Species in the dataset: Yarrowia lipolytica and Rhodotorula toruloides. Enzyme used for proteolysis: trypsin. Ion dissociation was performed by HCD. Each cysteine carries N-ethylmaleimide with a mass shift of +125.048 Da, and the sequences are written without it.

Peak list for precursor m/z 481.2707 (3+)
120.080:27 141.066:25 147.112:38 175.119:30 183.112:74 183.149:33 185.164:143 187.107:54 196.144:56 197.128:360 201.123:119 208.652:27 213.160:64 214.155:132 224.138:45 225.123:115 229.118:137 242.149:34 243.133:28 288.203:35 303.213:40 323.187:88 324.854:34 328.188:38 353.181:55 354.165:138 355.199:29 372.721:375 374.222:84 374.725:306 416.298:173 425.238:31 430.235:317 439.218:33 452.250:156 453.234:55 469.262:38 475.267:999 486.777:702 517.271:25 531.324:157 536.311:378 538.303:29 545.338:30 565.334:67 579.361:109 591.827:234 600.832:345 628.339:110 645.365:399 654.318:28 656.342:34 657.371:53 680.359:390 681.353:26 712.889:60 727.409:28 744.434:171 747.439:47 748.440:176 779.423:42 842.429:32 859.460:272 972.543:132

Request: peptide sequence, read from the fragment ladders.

The uncharged mass of the precursor at m/z 481.2707 (3+) is 1440.790 Da.

Beginning at water plus a proton (19.018), read the y ions from the C-terminus:
y1 147.112: +128.094 = K
y2 303.213: +156.101 = R
y3 416.298: +113.085 = L/I
y4 531.324: +115.026 = D
y5 645.365: +114.041 = N
y6 744.434: +99.069 = V
y7 859.460: +115.026 = D
y8 972.543: +113.083 = L/I
Mass difference, last y ion to MH+: 469.25 = an open gap

Reading, N- to C-terminus: [gap 469.25]LDVNDLRK (unresolved stretches are given as masses). Each L may be isoleucine.

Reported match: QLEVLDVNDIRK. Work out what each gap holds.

Gap 469.25 -> QLEV (469.254)
Total: 1440.794 Da calculated, 1440.790 Da from the precursor.

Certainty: 99%
Explained peaks:
* 147.112 = y1
* 185.164 = int. VL-CO
* 201.123 = int. EV-CO
* 208.652 = y3++
* 213.160 = int. VL
* 214.155 = a2
* 224.138 = b2-H2O
* 225.123 = b2-NH3
* 229.118 = int. EV
* 242.149 = b2
* 243.133 = int. LE
* 303.213 = y2
* 323.187 = y5++
* 328.188 = int. VLD
* 353.181 = b3-H2O
* 354.165 = b3-NH3
* 372.721 = y6++
* 416.298 = y3
* 430.235 = y7++
* 452.250 = b4-H2O
* 453.234 = b4-NH3
* 475.267 = p-H2O+++
* 486.777 = y8++
* 531.324 = y4
* 536.311 = y9++
* 565.334 = b5-H2O
* 591.827 = y10-H2O++
* 600.832 = y10++
* 628.339 = y5-NH3
* 645.365 = y5
* 657.371 = y11++
* 680.359 = b6-H2O
* 727.409 = y6-NH3
* 744.434 = y6
* 779.423 = b7-H2O
* 842.429 = y7-NH3
* 859.460 = y7
* 972.543 = y8